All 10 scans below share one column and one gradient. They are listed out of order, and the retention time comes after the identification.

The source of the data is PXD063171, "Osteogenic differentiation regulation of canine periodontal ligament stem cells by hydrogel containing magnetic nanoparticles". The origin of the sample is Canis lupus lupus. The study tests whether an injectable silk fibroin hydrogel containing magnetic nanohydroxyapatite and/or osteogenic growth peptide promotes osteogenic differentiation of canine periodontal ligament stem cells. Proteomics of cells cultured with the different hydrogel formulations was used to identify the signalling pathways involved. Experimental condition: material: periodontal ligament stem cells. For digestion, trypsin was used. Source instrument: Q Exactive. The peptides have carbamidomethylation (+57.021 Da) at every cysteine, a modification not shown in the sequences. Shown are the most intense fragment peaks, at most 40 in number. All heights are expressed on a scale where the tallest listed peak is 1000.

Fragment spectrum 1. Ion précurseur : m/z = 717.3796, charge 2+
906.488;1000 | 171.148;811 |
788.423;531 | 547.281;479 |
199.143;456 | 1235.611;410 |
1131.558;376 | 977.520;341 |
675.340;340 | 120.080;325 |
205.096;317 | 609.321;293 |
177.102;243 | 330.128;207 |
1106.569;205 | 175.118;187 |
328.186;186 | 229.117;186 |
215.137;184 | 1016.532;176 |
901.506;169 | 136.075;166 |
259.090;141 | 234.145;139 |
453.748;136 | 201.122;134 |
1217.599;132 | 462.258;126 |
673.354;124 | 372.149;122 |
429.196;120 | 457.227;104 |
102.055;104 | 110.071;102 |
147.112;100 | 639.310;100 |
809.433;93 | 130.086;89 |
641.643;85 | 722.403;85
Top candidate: VVEEAPSIFLDSK, probability 99%
Assigned peaks:
906.488 → y8
171.148 → a2
199.143 → b2
1235.611 → y11
977.520 → y9
120.080 → imm. F
609.321 → y5
330.128 → int EEA
1106.569 → y10
328.186 → b3
229.117 → int VE
259.090 → int EE
234.145 → y2
453.748 → y8++
201.122 → int SI
1217.599 → y11-H2O
462.258 → y4
673.354 → int PSIFLD
429.196 → int VEEA
457.227 → b4
102.055 → imm. E
147.112 → y1
809.433 → y7
130.086 → y1-NH3
722.403 → y6
Elution time: 27.5 minutes

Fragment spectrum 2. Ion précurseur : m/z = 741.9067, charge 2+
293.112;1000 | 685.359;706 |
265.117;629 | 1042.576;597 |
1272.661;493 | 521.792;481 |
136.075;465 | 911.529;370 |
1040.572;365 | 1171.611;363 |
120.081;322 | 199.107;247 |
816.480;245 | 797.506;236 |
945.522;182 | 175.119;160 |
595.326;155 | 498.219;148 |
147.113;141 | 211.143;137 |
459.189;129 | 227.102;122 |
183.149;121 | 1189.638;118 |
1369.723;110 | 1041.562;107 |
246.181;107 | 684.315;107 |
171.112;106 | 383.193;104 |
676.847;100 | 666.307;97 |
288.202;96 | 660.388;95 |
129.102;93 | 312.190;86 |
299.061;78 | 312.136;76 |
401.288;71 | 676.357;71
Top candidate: IPTMENGPELILR, probability 99%
Assigned peaks:
685.359 → y12++
1272.661 → y11
911.529 → y8
1040.572 → y9
1171.611 → y10
175.119 → y1
211.143 → b2
459.189 → int PTME
183.149 → a2
1369.723 → y12
676.847 → y12-NH3++
288.202 → y2
312.190 → b3
401.288 → y3
676.357 → y12-H2O++
Likely co-fragmented peptide: YEFPEGVDSVIVK [z=2] - y1 147.113, y2 246.181, b2 293.112, y6 660.388, y8 816.480, y9 945.522, y10 1042.576, y11 1189.638
Elution time: 35.2 minutes

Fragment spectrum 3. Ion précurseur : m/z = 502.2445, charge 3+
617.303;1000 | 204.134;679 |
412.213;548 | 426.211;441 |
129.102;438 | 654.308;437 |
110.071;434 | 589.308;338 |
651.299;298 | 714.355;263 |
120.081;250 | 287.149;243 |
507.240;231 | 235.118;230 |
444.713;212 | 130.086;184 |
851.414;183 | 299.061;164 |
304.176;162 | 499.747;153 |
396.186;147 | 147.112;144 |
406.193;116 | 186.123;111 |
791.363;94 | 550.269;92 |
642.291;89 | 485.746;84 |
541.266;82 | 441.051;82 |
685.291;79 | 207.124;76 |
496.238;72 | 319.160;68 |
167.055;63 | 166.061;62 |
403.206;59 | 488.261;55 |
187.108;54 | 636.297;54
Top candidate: FRPSEPHFTSDGK, probability 99%
Assigned peaks:
617.303 → b5
204.134 → y2
426.211 → b7++
129.102 → y1-H2O
654.308 → y6
110.071 → imm. H
589.308 → a5
651.299 → b11++
714.355 → b6
120.081 → imm. F
287.149 → b2-NH3
507.240 → y5
235.118 → int PH
444.713 → y8++
130.086 → y1-NH3
851.414 → b7
304.176 → b2
499.747 → b8++
396.186 → y7++
147.112 → y1
406.193 → y4
186.123 → y2-H2O
791.363 → y7
550.269 → b9++
642.291 → b11-H2O++
541.266 → b9-H2O++
685.291 → int PHFTSD
207.124 → int PH-CO
496.238 → p-H2O+++
319.160 → y3
488.261 → b4
187.108 → y2-NH3
636.297 → y6-H2O
Elution time: 10.2 minutes

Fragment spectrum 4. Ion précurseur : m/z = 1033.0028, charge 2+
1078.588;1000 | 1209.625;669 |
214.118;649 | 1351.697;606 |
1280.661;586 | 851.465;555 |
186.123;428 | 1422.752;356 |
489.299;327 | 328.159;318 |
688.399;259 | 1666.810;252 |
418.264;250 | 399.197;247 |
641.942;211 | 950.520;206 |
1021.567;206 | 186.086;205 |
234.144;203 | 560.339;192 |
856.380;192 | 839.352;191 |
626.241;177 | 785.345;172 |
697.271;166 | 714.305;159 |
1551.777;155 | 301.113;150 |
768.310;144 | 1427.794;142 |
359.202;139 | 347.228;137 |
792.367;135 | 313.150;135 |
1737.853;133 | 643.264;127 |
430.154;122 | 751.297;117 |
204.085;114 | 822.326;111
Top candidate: NVNADEAAAMGAVYQAAALSK, probability 99%
Assigned peaks:
1078.588 → y11
1209.625 → y12
214.118 → b2
1351.697 → y14
1280.661 → y13
851.465 → y8
186.123 → a2
1422.752 → y15
489.299 → y5
328.159 → b3
688.399 → y7
1666.810 → y17
418.264 → y4
399.197 → b4
950.520 → y9
1021.567 → y10
186.086 → int NA
234.144 → y2
560.339 → y6
856.380 → b9
839.352 → b9-NH3
626.241 → b6-NH3
785.345 → b8
697.271 → b7-NH3
714.305 → b7
1551.777 → y16
301.113 → int NAD
768.310 → b8-NH3
347.228 → y3
1737.853 → y18
643.264 → b6
430.154 → int NADE
Elution time: 47.9 minutes

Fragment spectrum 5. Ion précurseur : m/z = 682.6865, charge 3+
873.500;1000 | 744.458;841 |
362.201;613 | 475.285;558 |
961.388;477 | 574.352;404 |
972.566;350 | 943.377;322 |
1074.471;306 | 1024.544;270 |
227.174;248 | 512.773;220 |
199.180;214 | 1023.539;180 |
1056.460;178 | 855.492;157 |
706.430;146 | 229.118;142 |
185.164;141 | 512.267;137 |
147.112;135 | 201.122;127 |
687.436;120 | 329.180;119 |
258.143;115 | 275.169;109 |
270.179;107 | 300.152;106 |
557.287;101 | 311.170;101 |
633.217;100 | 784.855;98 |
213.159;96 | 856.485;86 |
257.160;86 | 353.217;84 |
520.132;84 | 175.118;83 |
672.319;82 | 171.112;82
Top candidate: LGGTIDDCELVEGLVLSQK, probability 99%
Assigned peaks:
873.500 → y8
744.458 → y7
362.201 → y3
475.285 → y4
961.388 → b9
574.352 → y5
972.566 → y9
943.377 → b9-H2O
1074.471 → b10
1056.460 → b10-H2O
855.492 → y8-H2O
229.118 → int ID
185.164 → int LV-CO
147.112 → y1
201.122 → int LS
687.436 → y6
329.180 → b4
258.143 → y2-NH3
275.169 → y2
270.179 → int GLV
300.152 → int EGL
557.287 → b6
311.170 → b4-H2O
213.159 → int LV
257.160 → y2-H2O
520.132 → int DDCE
672.319 → b7
171.112 → b2
Elution time: 57.9 minutes

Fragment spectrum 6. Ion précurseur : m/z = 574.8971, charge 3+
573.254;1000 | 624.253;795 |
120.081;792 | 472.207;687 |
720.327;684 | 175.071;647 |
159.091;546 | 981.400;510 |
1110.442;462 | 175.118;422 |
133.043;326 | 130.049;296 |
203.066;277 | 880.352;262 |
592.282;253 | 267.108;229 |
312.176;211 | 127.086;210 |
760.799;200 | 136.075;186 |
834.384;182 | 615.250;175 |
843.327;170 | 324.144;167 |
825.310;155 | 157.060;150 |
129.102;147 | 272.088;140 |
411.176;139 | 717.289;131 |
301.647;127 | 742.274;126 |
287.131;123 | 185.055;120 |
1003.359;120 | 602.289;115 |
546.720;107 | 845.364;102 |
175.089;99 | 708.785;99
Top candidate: DSSWHETCFTCHR, probability 99%
Assigned peaks:
573.254 → y4
624.253 → y9++
120.081 → imm. F
472.207 → y3
720.327 → y5
175.071 → a2
159.091 → imm. W
981.400 → y7
1110.442 → y8
175.118 → y1
133.043 → imm. C(cam)
203.066 → b2
880.352 → y6
267.108 → int HE
312.176 → y2
615.250 → y9-H2O++
843.327 → b7
324.144 → int WH
825.310 → b7-H2O
272.088 → b3-H2O
411.176 → int SWH
717.289 → y10++
742.274 → b6
287.131 → y4++
185.055 → b2-H2O
1003.359 → b8
546.720 → y8-H2O++
708.785 → y10-NH3++
Elution time: 11.6 minutes

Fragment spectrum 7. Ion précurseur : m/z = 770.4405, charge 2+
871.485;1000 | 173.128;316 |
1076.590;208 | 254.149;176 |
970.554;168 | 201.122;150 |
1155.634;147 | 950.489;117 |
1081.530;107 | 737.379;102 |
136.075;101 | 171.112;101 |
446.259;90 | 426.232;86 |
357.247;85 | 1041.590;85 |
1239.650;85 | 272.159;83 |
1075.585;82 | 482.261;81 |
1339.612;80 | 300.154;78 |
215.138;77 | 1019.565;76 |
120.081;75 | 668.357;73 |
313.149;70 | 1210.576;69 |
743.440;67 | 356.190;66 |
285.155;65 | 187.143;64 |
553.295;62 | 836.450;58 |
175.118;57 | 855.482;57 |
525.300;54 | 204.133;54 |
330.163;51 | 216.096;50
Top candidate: LTGLNAVPSQILEGK, probability 99%
Assigned peaks:
871.485 → y8
254.149 → b3-H2O
970.554 → y9
1155.634 → y11
171.112 → int GL
446.259 → y4
426.232 → int PSQI
1041.590 → y10
272.159 → b3
482.261 → b5-NH3
300.154 → int LEG
215.138 → b2
668.357 → int PSQILE
313.149 → int PSQ
356.190 → int GLNA
285.155 → int GLN
187.143 → a2
553.295 → b6-NH3
836.450 → b9-NH3
204.133 → y2
216.096 → int SQ
Likely co-fragmented peptide: SLEEMNVNTDLFK [z=2] - b2 201.122, b3 330.163, y6 737.379, y8 950.489, y9 1081.530, y10 1210.576, y11 1339.612
Elution time: 34.9 minutes

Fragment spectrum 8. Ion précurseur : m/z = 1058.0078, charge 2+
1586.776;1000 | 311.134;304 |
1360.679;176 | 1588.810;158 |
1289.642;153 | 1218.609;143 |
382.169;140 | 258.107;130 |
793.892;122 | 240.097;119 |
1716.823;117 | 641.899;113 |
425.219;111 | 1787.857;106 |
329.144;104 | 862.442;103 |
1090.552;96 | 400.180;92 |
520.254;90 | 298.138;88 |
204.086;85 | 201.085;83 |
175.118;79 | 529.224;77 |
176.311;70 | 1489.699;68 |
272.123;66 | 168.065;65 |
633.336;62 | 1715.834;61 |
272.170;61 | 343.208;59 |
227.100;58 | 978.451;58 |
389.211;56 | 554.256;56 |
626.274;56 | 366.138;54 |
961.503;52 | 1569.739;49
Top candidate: EQAAEPEAAQEVTQLMVDR, probability 99%
Assigned peaks:
1586.776 → y14
311.134 → b3-H2O
1360.679 → y12
1289.642 → y11
1218.609 → y10
382.169 → b4-H2O
258.107 → b2
793.892 → y14++
240.097 → b2-H2O
1716.823 → y15 iso1
329.144 → b3
862.442 → y7
1090.552 → y9
400.180 → b4
520.254 → y4
298.138 → int AEP
201.085 → int AE
175.118 → y1
529.224 → b5
272.123 → int AAE
633.336 → y5
1715.834 → y15
227.100 → int EP
389.211 → y3
626.274 → b6
961.503 → y8
1569.739 → y14-NH3
Elution time: 41.5 minutes

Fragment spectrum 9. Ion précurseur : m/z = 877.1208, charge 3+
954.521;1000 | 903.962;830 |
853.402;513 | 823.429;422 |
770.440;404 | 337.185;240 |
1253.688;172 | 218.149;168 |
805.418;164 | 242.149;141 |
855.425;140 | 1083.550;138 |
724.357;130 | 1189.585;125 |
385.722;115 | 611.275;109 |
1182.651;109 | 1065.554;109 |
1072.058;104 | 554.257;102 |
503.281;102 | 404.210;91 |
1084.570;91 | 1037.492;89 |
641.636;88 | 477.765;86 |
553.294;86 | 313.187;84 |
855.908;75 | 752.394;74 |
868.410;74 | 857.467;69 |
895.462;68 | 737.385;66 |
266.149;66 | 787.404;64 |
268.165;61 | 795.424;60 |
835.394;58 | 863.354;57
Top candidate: LQASSPPAAPPSGSQGLEPSPGLVADAK, probability 99%
Assigned peaks:
954.521 → y10
903.962 → y19++
823.429 → b9
770.440 → y8
337.185 → int PPAA
1253.688 → y13
218.149 → y2
805.418 → b9-H2O
242.149 → b2
855.425 → y18++
1083.550 → y11
385.722 → y8++
1065.554 → y11-H2O
1072.058 → y23++
554.257 → int PPSGSQ
503.281 → y5
404.210 → y4
477.765 → y10++
553.294 → int PGLVAD
313.187 → b3
752.394 → b8
857.467 → y9
895.462 → y19-NH3++
266.149 → int PPA
268.165 → int PGL
Elution time: 22.3 minutes

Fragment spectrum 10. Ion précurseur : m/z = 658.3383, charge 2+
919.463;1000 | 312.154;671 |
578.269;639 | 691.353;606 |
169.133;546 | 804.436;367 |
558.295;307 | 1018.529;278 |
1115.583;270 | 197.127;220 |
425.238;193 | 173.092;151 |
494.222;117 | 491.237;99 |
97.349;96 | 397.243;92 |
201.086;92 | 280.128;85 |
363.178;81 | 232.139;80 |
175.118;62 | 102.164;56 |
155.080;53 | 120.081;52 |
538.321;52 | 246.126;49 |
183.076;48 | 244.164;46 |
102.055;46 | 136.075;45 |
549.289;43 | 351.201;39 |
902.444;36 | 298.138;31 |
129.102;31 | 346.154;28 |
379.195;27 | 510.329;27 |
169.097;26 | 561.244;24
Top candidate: EAPVDLLSQMGR, probability 99%
Assigned peaks:
919.463 → y8
312.154 → int PVD
578.269 → y5
691.353 → y6
169.133 → int PV-CO
804.436 → y7
558.295 → y10++
1018.529 → y9
1115.583 → y10
197.127 → int PV
425.238 → int PVDL
173.092 → a2
494.222 → b5-H2O
491.237 → y4
201.086 → b2
280.128 → b3-H2O
363.178 → y3
232.139 → y2
175.118 → y1
538.321 → int PVDLL
183.076 → b2-H2O
102.055 → a1
549.289 → y10-H2O++
902.444 → y8-NH3
298.138 → b3
346.154 → y3-NH3
379.195 → b4-H2O
169.097 → int AP
561.244 → y5-NH3
Elution time: 36.7 minutes